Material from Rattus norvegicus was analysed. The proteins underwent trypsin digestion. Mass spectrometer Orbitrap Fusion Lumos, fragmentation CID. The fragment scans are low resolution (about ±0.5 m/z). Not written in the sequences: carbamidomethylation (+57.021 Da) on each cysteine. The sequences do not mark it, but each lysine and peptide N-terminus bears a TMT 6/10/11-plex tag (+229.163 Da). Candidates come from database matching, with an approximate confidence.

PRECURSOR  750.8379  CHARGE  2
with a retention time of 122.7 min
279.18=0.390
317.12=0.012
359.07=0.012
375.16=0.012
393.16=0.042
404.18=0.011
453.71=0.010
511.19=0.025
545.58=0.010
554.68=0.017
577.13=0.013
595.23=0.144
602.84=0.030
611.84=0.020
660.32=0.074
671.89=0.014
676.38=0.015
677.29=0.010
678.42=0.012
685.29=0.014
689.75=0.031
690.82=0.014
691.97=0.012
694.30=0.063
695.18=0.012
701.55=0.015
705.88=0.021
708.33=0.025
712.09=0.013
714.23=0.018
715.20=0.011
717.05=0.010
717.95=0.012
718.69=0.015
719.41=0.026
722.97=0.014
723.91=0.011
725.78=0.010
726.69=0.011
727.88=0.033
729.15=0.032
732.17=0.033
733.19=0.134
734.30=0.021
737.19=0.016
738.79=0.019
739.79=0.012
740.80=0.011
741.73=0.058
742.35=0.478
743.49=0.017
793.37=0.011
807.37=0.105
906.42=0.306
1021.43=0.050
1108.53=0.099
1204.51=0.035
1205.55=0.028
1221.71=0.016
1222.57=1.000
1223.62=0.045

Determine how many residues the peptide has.
Length: 11 residues.

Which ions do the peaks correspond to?
mz,ion
279.18,y2
393.16,y3
595.23,y5
694.30,y6
708.33,b4
807.37,b5
906.42,b6
1021.43,b7
1108.53,b8
1222.57,b9
1204.51,b9-H2O
695.18,y6 iso1
1223.62,b9 iso1

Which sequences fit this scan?
- M[Oxidation]SDEVVDSNPY (0.99)

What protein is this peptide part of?
Ubiquitin-like modifier-activating enzyme 5 (Uba5, Q5M7A4), residues 41 to 51.